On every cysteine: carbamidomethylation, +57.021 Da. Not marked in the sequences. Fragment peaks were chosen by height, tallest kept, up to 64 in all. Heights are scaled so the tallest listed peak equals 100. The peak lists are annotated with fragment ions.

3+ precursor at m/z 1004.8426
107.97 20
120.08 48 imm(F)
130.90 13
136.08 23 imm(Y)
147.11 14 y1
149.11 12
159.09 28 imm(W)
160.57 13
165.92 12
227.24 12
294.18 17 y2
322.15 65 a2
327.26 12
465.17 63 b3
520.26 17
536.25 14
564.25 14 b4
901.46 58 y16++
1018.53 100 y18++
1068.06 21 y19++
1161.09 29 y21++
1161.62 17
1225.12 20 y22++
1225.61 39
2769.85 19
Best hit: WYDVQSVVPHPGSRPDSLEDDLILFK
P(correct): 0.90
Other possibilities: none found
Molecular formula: C138H206N34O42; Theoretical neutral mass: 3011.5029 Da; Precursor error: +1.0 ppm; Cleavages seen: 8 of 25; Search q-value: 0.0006; Neutral mass: 3011.506 Da

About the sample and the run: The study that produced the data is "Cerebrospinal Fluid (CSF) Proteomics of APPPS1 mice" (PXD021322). The sample originates from Mus musculus. Sample details: material: cerebrospinal fluid; time: adult. Digested with trypsin. These are HCD spectra acquired on Q Exactive.